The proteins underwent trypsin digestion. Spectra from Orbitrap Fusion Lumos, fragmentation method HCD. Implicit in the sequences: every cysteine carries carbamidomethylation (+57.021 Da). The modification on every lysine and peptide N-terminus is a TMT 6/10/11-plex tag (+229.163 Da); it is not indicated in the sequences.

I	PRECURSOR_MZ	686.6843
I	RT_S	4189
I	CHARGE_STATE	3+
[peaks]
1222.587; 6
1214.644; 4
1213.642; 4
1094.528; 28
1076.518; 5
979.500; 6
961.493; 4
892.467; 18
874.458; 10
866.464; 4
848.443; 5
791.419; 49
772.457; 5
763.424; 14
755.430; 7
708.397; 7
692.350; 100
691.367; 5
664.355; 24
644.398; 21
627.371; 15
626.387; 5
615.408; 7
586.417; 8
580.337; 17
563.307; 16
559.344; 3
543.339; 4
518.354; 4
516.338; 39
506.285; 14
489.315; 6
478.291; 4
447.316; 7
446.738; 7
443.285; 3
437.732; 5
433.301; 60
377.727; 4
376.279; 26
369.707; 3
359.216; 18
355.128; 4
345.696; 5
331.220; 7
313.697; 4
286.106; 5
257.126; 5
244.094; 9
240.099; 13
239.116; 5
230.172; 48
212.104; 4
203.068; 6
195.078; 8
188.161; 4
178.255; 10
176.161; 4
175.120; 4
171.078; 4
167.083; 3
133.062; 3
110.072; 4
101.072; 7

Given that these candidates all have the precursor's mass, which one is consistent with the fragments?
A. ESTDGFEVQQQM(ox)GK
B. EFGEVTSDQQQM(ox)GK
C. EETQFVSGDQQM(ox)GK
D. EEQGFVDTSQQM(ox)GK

B
b and y ions matched: 7 for A, 13 for B, 6 for C and 6 for D.

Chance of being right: 99%
Fragment ions:
ion	m/z
b4	692.350
y2	433.301
b5	791.419
whole tag	230.172
y3-CH4SO	516.338
b8	1094.528
y1	376.279
a4	664.355
y4-CH4SO	644.398
b1	359.216
b6	892.467
y3	580.337
b3	563.307
a5	763.424
b2	506.285
b6-H2O	874.458
int(DQ)	244.094
immonium Q	101.072
y4	708.397
a1	331.220
b9	1222.587
b7	979.500
int(SD)	203.068
int(QQ)	257.126
y5-CH4SO	772.457
b8-H2O	1076.518
y4-NH3	691.367
b7-H2O	961.493
a2	478.291